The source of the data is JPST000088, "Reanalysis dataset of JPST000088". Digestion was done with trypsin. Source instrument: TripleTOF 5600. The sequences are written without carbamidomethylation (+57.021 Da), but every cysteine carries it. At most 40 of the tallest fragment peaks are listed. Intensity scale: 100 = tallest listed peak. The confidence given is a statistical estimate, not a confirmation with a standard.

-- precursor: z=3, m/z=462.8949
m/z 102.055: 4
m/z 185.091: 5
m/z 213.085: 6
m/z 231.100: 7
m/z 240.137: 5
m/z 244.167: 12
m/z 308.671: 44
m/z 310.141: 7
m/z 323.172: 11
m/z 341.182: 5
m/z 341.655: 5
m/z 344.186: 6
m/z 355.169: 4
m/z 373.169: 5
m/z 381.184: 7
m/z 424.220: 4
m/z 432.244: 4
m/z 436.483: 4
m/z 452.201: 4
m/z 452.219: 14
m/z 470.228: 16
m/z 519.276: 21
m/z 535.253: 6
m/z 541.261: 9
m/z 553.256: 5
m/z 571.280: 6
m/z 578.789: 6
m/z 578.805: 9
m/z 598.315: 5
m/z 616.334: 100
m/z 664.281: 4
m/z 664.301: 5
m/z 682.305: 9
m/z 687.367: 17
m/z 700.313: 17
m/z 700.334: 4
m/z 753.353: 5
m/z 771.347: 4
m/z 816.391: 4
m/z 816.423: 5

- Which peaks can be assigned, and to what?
  - 102.055: a1
- 185.091: int. PS
- 213.085: b2-H2O
- 231.100: b2
- 240.137: int. PAA
- 244.167: y2
- 308.671: y6^2
- 310.141: b3-H2O
- 341.182: int. TPAA
- 344.186: y7^2
- 381.184: b4-H2O
- 432.244: y4
- 452.219: b5-H2O
- 470.228: b5
- 519.276: y5
- 541.261: int. PAATEA
- 553.256: b6-H2O
- 571.280: b6
- 578.789: y12^2
- 598.315: y6-H2O
- 616.334: y6
- 682.305: b7-H2O
- 687.367: y7
- 700.313: b7
- 753.353: b8-H2O
- 771.347: b8
- 816.423: y8

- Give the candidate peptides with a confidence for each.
  ETPAATEAPSSTPK [0.99]

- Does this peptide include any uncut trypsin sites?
  Zero.

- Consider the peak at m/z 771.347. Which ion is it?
  m/z 771.347 = b8; the first 8 residues (ETPAATEA), charge 1+.

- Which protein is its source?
  Brain acid soluble protein 1 (BASP1, P80723), residues 185 to 198.